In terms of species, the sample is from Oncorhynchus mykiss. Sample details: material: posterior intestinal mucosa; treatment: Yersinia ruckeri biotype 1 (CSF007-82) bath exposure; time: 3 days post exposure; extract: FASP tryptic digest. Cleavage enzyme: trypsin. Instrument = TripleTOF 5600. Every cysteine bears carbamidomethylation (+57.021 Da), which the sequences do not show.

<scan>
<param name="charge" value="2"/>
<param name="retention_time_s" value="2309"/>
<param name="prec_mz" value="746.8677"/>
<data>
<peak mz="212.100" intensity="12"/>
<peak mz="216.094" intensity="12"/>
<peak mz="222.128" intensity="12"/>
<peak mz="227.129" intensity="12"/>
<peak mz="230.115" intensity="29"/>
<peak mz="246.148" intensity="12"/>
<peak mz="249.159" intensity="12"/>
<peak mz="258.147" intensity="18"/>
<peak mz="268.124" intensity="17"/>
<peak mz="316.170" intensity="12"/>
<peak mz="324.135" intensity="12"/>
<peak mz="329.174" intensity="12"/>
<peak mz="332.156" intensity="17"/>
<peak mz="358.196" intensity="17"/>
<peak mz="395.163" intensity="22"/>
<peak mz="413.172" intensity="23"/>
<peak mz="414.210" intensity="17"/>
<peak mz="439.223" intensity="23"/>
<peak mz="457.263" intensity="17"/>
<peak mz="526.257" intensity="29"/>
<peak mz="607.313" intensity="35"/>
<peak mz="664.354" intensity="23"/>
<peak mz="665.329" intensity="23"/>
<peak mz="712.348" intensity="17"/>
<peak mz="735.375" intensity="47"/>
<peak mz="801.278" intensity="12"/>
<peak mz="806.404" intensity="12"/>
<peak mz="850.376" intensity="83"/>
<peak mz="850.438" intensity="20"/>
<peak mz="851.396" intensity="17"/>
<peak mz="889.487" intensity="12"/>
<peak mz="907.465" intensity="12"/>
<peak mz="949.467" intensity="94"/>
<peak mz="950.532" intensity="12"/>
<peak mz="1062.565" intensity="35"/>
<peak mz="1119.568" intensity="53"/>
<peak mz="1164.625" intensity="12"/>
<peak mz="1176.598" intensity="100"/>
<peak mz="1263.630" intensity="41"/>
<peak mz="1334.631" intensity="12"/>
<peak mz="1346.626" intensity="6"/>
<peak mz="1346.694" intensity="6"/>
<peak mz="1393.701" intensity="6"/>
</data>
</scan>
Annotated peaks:
439.223  y3
607.313  y5
735.375  y7
949.467  y9
1062.565  y10
1119.568  y11
1176.598  y12
1263.630  y13
230.115  b3
1346.626  b15
258.147  y2-H2O
526.257  b7-H2O
Call: SAASGGLVDAGPAYEK, probability 99%
Modified residues: none
Theoretical neutral mass: 1491.7205 Da
Intensity explained: 50%
Cleavages seen: 9 of 15
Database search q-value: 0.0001
Neutral mass: 1491.721 Da
Order not fixed by the main ion series: S1-A3, V8-D9, A10-G11, P12-A13, Y14-E15